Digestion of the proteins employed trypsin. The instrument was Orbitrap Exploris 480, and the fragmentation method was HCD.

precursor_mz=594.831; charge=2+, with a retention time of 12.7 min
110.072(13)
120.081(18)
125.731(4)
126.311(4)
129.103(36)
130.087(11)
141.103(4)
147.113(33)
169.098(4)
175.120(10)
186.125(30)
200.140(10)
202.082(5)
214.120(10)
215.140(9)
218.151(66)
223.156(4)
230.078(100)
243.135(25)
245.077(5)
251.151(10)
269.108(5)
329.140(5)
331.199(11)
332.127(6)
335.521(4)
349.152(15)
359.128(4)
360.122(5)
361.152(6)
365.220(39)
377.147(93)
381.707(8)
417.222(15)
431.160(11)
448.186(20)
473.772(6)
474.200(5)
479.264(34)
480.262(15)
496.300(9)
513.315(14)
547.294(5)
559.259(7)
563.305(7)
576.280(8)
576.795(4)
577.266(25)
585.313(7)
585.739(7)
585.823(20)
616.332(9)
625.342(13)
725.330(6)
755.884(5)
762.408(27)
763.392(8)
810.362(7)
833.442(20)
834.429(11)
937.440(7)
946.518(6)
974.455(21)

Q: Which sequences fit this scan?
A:
- ELIAHEHALR, 99%

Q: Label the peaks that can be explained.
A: imm. H (110.07); y1 (175.12); a2 (215.14); b2 (243.14); y6++ (381.71); y7++ (417.22); y8++ (473.77); y4-NH3 (479.26); y4 (496.30); p-H2O++ (585.82); y5 (625.34); y6 (762.41); y7 (833.44); y8 (946.52)

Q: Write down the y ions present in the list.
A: y1, y4, y5, y6, y7 and y8.

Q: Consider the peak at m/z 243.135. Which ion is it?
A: The signal at m/z 243.135 is annotated b2: the first 2 residues (EL), charge 1+.